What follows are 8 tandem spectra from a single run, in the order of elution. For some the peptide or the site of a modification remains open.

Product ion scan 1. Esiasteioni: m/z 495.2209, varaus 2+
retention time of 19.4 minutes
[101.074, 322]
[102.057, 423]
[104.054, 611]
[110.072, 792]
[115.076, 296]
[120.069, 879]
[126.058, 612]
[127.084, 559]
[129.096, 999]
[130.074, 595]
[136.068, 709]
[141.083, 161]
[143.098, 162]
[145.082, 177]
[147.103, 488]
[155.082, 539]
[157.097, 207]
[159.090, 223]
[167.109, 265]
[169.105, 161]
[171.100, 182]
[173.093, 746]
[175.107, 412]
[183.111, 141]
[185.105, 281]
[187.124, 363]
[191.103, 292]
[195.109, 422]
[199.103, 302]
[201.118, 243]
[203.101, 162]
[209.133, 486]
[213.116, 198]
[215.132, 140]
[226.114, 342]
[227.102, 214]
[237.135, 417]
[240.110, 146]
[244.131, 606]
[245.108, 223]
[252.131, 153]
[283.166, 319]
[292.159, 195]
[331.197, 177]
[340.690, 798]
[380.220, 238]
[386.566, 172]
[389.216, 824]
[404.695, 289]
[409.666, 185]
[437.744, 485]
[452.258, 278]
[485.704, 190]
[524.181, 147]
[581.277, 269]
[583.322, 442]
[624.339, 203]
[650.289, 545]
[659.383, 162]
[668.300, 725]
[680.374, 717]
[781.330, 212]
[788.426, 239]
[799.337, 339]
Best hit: HVGTEGSMAT (prob. 0.70); else other (prob. 0.30)
Peaks accounted for:
  110.07 Imm-H
  173.09 y2-H2O
  668.30 b7
  104.05 Imm-M
  650.29 b7-H2O
  237.14 b2
  799.34 b8
  191.10 y2
  581.28 b6
  781.33 b8-H2O

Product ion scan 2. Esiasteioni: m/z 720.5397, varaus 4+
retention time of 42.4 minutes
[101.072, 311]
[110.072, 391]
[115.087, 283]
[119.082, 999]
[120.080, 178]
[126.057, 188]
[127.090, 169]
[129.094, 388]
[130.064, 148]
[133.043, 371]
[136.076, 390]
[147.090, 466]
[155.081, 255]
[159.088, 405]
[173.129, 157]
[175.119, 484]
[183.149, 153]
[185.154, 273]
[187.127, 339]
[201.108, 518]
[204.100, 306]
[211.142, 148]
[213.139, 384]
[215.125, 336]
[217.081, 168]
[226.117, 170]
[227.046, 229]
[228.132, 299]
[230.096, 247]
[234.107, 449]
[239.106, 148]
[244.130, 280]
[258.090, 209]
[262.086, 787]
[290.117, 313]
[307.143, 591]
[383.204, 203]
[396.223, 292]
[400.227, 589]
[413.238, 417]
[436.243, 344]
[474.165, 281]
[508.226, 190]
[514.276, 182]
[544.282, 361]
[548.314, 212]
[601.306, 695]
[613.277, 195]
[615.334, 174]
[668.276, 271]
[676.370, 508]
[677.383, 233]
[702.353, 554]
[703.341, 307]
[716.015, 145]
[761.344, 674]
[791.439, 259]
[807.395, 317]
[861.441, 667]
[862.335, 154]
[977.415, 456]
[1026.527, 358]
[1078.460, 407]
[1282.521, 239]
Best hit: TC[Carbamidomethyl]PLNMQHQEC[Carbamidomethyl]GSPC[Carbamidomethyl]TDTC[Carbamidomethyl]SNPQR picked at isotope +1 (prob. 0.60); else TC[Carbamidomethyl]PLN[Deamidated]MQHQEC[Carbamidomethyl]GSPC[Carbamidomethyl]TDTC[Carbamidomethyl]SNPQR (prob. 0.20); else TC[Carbamidomethyl]PLNMQHQ[Deamidated]EC[Carbamidomethyl]GSPC[Carbamidomethyl]TDTC[Carbamidomethyl]SNPQR (prob. 0.05); else TC[Carbamidomethyl]PLNMQ[Deamidated]HQEC[Carbamidomethyl]GSPC[Carbamidomethyl]TDTC[Carbamidomethyl]SNPQR (prob. 0.05)
The 1 Da shift has two readings: isotope or deamidation.
Protein match: Mucin-5B (MUC5B, Q9HC84)
Peaks accounted for for the leading candidate:
  262.09 b2
  601.31 y5
  761.34 y6
  400.23 y3
  175.12 y1
  977.42 y8
  1078.46 y9
  110.07 Imm-H
  133.04 Imm-C(cam)
  101.07 Imm-Q
  474.17 internal PC[Carbamidomethyl]TD
  668.28 y11(2+)
  383.20 y3-NH3
  514.28 y4

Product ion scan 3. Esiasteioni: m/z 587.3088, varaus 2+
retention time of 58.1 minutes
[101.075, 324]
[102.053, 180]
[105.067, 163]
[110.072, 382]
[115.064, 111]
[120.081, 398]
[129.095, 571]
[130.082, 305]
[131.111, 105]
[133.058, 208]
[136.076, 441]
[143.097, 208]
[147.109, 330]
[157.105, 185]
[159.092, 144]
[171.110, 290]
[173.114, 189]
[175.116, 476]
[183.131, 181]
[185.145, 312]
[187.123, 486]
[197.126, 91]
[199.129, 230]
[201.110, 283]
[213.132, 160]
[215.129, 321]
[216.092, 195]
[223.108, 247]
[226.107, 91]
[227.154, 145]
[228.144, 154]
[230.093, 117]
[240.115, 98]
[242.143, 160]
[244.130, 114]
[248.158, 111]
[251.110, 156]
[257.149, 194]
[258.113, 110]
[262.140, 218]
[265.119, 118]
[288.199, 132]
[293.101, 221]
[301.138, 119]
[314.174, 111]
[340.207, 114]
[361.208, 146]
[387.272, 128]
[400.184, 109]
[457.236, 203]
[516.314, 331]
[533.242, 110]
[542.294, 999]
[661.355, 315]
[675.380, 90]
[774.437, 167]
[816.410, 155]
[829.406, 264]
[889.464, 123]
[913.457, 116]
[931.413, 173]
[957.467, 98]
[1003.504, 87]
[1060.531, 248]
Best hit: LGNDLSNVVDK (prob. 0.90)
Elemental formula: C49H84N14O19
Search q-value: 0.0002
Protein match: BPI fold-containing family A member 2 (BPIFA2, Q96DR5)
Peaks accounted for:
  661.36 y6
  1060.53 y10
  262.14 y2
  774.44 y7
  361.21 y3
  889.46 y8
  244.13 y2-H2O
  400.18 b4
  1003.50 y9

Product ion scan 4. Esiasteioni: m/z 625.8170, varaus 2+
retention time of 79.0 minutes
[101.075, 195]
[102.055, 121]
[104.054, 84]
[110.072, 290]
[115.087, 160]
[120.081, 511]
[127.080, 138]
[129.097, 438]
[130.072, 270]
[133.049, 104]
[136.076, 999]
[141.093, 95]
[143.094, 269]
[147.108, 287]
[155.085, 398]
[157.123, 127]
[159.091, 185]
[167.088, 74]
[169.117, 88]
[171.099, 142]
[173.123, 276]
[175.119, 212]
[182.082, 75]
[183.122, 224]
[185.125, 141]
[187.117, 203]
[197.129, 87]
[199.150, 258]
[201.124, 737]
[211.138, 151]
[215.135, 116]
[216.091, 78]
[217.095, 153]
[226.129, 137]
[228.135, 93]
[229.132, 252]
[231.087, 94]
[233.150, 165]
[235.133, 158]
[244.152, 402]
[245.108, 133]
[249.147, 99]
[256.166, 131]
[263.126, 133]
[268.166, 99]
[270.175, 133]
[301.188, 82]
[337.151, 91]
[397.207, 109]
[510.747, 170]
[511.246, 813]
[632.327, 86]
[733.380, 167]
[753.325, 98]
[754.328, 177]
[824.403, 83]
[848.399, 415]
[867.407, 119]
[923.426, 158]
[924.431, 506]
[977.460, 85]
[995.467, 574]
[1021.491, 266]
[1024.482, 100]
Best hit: AAIFDTENLEK (prob. 0.75); else other (prob. 0.25)
Peaks accounted for:
  995.47 y8
  120.08 Imm-F
  848.40 y7
  733.38 y6
  115.09 a2
  256.17 b3
  102.06 Imm-E
  632.33 y5
  977.46 y8-H2O

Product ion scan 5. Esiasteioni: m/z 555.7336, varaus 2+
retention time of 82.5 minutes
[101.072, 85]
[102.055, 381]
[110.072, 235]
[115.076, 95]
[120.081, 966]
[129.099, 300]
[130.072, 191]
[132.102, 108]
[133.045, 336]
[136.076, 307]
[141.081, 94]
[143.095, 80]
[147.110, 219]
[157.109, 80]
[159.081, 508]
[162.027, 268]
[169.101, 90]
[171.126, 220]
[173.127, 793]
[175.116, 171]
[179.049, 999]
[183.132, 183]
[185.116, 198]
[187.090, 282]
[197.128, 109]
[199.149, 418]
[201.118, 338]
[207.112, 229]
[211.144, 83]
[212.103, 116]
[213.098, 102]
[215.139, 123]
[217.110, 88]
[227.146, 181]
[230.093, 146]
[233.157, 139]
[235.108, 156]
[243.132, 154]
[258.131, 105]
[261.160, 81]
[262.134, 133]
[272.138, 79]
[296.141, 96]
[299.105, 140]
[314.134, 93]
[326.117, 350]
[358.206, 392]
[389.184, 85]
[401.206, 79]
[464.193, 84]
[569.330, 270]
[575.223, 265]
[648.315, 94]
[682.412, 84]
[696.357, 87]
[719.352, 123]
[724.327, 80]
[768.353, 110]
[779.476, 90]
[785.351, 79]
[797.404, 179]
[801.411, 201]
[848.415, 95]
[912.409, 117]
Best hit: TPDTC[Carbamidomethyl]PLFC[Carbamidomethyl] (prob. 0.65); else other (prob. 0.35)
Peaks accounted for:
  179.05 y1
  120.08 Imm-F
  326.12 y2
  133.05 Imm-C(cam)
  314.13 b3
  785.35 b7

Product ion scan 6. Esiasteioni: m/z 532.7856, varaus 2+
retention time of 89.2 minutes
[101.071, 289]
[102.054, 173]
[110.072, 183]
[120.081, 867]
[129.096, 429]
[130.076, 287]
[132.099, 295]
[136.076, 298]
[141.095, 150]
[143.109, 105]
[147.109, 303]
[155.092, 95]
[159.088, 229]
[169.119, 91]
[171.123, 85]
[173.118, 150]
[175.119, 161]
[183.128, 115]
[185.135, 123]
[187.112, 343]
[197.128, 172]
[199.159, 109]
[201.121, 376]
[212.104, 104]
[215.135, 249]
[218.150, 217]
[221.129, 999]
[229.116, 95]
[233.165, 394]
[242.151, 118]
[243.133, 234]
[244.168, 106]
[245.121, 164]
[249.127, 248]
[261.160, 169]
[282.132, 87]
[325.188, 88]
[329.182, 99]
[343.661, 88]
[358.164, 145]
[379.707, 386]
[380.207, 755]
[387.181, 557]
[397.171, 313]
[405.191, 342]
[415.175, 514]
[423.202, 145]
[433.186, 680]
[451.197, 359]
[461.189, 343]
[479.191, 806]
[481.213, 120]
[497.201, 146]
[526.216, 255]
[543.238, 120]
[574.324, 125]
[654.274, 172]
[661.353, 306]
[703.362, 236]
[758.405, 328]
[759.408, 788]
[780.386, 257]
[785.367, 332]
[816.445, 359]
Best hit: TFLEDLQAK (prob. 0.65); else other (prob. 0.35)
Peaks accounted for:
  221.13 a2
  120.08 Imm-F
  201.12 y2-NH3
  816.45 y7
  101.07 Imm-Q
  249.13 b2
  703.36 y6
  218.15 y2
  102.05 Imm-E
  574.32 y5
  329.18 y3-NH3

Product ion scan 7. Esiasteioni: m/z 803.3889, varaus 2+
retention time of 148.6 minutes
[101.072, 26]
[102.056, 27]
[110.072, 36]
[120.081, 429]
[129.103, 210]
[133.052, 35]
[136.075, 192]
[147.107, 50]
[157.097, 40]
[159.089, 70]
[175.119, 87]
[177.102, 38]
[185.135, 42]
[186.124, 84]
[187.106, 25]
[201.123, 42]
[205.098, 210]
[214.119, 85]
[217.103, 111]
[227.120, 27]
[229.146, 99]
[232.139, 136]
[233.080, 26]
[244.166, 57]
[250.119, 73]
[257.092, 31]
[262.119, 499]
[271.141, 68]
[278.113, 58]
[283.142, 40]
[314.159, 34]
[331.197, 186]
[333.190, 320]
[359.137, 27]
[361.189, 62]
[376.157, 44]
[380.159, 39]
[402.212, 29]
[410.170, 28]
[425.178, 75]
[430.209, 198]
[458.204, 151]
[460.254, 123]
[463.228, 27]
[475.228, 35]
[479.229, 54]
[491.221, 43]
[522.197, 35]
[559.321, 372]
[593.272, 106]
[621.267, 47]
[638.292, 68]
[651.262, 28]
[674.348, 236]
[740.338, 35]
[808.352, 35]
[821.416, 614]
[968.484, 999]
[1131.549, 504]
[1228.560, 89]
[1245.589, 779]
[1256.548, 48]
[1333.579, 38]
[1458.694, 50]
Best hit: FGGVNYFFDVEVGR (prob. 0.99)
Elemental formula: C76H104N18O21
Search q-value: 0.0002
Protein match: Cystatin-S (CST4, P01036)
Peaks accounted for:
  968.48 y8
  1245.59 y10
  821.42 y7
  1131.55 y9
  262.12 b3
  120.08 Imm-F
  559.32 y5
  333.19 a4
  674.35 y6
  205.10 b2
  129.10 internal GV-CO
  136.08 Imm-Y
  458.20 b5-NH3
  232.14 y2
  460.25 y4
  1228.56 y10-NH3
  175.12 y1
  214.12 internal VN
  186.12 internal VN-CO
  250.12 internal NY-CO
  638.29 b6
  271.14 internal GVN
  361.19 b4
  278.11 internal NY
  1458.69 y13
  621.27 b6-NH3
  157.10 internal GV
  177.10 a2
  475.23 b5
  402.21 y7-H2O(2+)
  410.17 internal FFD
  102.06 Imm-E

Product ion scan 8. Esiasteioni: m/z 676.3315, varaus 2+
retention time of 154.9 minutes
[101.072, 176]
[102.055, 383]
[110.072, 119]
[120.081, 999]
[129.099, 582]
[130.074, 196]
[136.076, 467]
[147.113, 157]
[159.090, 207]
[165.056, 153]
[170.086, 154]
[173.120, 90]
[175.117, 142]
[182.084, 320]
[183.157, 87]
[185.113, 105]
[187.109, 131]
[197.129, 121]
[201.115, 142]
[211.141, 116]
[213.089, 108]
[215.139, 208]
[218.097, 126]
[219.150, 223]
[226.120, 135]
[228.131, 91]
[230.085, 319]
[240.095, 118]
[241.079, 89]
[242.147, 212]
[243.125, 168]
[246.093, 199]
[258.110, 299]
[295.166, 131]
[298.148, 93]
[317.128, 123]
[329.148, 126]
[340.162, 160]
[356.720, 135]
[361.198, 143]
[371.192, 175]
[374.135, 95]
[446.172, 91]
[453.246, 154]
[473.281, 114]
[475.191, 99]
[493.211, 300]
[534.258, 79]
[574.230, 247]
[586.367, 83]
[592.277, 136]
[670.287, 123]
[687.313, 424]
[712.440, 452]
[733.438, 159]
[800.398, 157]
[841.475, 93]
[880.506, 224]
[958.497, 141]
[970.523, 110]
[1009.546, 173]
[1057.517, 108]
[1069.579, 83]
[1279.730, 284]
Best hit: NMAEQIIQEIY (prob. 0.99)
Elemental formula: C59H94N14O20S
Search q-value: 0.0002
Protein match: Transketolase (TKT, P29401)
Peaks accounted for:
  136.08 Imm-Y
  687.31 b6
  102.06 Imm-E
  182.08 y1
  574.23 b5
  246.09 b2
  101.07 Imm-Q
  371.19 internal EQI
  800.40 b7
  295.17 y2
  218.10 a2
  329.15 internal AEQ
  670.29 b6-NH3
  317.13 b3
  1057.52 b9
  446.17 b4
  534.26 y4-H2O

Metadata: Sampled organism(s): Homo sapiens. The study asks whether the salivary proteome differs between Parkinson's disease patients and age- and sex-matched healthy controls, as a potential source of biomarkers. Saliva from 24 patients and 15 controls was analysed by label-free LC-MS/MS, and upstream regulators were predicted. Conditions of this sample: material: saliva. Proteolysis: trypsin. The measurements were made on Q Exactive.